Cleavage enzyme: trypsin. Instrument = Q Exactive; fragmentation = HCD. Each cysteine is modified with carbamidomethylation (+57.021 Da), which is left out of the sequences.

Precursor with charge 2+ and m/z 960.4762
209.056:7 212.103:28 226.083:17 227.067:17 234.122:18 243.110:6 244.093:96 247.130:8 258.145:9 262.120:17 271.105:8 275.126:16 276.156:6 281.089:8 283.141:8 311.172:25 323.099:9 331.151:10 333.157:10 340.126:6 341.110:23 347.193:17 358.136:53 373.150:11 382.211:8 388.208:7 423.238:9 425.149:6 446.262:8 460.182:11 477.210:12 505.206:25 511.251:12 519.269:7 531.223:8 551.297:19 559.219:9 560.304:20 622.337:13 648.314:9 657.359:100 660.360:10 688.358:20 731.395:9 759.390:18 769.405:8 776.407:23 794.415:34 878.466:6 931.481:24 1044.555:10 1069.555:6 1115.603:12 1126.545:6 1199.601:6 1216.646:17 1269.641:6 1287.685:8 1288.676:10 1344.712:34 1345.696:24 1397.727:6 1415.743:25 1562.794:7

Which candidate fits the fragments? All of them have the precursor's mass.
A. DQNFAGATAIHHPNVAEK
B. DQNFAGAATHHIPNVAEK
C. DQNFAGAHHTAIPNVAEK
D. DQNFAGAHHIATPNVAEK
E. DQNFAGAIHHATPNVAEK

DQNFAGATAIHHPNVAEK, option A.

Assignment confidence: 99%
Explained peaks: y6 at 657.359, b2 at 244.093, b3 at 358.136, y7 at 794.415, y13 at 1344.712, PN internal at 212.103, y14 at 1415.743, b4 at 505.206, PNV internal at 311.172, y8 at 931.481, b3-NH3 at 341.110, y7-H2O at 776.407, y5 at 560.304, NF-CO internal at 234.122, b2-NH3 at 227.067, y3 at 347.193, b2-H2O at 226.083, NF internal at 262.120, y11 at 1216.646, HH internal at 275.126, y10 at 1115.603, a4 at 477.210, PNVAE internal at 511.251, NFA internal at 333.157, y9 at 1044.555, TAIH internal at 423.238, y2-H2O at 258.145, b5-NH3 at 559.219, y4 at 446.262, y12 at 1287.685, HH-CO internal at 247.130, PNVA internal at 382.211, IHH internal at 388.208, QN internal at 243.110, y2 at 276.156, y14-H2O at 1397.727, b3-H2O at 340.126